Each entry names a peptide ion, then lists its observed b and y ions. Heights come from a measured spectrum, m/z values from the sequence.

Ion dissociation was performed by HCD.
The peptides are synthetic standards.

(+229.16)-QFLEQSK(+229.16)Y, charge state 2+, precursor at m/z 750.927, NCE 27
358.229 95 b1
505.297 50 b2
539.339 19 y2
618.381 58 b3
626.371 52 y3
660.390 85 b7^2
747.424 69 b4
754.430 67 y4
875.482 31 b5
883.472 85 y5
996.556 78 y6
1143.625 100 y7

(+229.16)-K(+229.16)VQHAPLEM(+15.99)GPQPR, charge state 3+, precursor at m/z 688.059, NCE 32
175.119 5 y1
272.172 3 y2
294.218 3 b1^2
343.752 5 b2^2
407.781 22 b3^2
476.311 67 b4^2
511.829 100 b5^2
520.763 11 y9^2
554.305 5 y5
556.282 2 y10^2
560.356 3 b6^2
587.428 2 b1
616.898 8 b7^2
624.811 2 y11^2
681.419 9 b8^2
686.497 3 b2
688.841 9 y12^2
701.340 5 y6
754.937 2 b9^2
783.447 4 b10^2
814.555 7 b3
830.383 3 y7
896.003 5 b12^2
943.467 3 y8
951.614 6 b4
1022.651 7 b5
1040.519 36 y9
1111.556 8 y10
1248.615 3 y11

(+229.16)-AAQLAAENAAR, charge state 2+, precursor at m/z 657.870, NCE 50
175.119 84 y1
246.156 11 y2
301.207 66 b1
317.193 13 y3
372.244 53 b2
431.236 24 y4
500.303 100 b3
560.279 2 y5
613.387 46 b4
631.316 4 y6
684.424 28 b5
702.353 5 y7
755.461 11 b6
815.437 4 y8
884.504 4 b7
943.496 1 y9
1014.533 2 y10

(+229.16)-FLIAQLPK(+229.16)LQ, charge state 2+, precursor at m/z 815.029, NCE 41
147.076 3 y1
377.239 69 b1
490.323 79 b2
603.407 50 b3
617.418 7 y3
674.444 46 b4
685.452 9 b8^2
714.471 100 y4
741.994 3 b9^2
802.502 65 b5
827.555 17 y5
915.586 24 b6
955.614 7 y6
1026.651 11 y7
1139.735 6 y8
1252.819 3 y9

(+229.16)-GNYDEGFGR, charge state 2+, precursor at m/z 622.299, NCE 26
175.119 10 y1
232.140 2 y2
287.192 3 b1
401.235 3 b2
436.230 30 y4
564.298 3 b3
565.273 98 y5
679.325 100 b4
808.367 32 b5
843.363 3 y7
865.389 14 b6
957.406 3 y8
1012.457 14 b7
1069.479 12 b8

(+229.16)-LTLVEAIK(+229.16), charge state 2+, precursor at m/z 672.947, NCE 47
343.254 84 b1
376.276 76 y1
444.302 100 b2
489.360 26 y2
557.386 65 b3
560.397 27 y3
656.454 32 b4
689.440 20 y4
785.497 39 b5
788.508 10 y5
856.534 14 b6
901.592 3 y6
969.618 2 b7
1002.640 5 y7